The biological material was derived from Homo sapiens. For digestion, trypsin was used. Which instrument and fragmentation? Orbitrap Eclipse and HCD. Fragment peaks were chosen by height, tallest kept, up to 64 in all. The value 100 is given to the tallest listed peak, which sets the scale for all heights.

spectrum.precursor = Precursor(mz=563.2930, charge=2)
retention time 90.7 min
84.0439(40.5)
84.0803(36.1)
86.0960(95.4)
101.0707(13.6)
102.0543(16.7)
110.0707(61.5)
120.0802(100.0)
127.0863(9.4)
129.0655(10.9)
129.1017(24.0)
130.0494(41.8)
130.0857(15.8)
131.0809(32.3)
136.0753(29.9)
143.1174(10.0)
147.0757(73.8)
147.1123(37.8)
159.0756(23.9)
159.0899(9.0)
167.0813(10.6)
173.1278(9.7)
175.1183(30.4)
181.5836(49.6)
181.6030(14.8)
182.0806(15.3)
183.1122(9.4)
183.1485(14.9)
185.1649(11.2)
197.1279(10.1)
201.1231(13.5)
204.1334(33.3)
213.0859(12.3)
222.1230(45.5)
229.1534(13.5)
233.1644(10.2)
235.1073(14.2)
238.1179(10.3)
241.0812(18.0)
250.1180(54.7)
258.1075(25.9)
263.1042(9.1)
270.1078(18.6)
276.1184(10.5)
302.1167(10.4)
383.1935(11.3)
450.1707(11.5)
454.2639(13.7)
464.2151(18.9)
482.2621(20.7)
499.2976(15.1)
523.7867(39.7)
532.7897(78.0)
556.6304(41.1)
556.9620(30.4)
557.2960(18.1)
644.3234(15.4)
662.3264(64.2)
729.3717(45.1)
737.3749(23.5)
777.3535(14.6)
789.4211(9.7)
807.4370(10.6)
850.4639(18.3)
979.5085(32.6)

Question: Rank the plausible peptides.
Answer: VPDGLPSALEQ
ID confidence: confident, 99%

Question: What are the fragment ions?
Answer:
84.04,immonium E-H2O
86.10,immonium L/I
101.07,immonium Q
102.05,immonium E
129.07,y1-H2O
130.05,y1-NH3
147.08,y1
197.13,b2
258.11,y2-H2O
270.11,PDG internal
276.12,y2
383.19,PDGL internal
454.26,a5
482.26,b5
644.32,y6
737.37,b8
850.46,b9
979.51,b10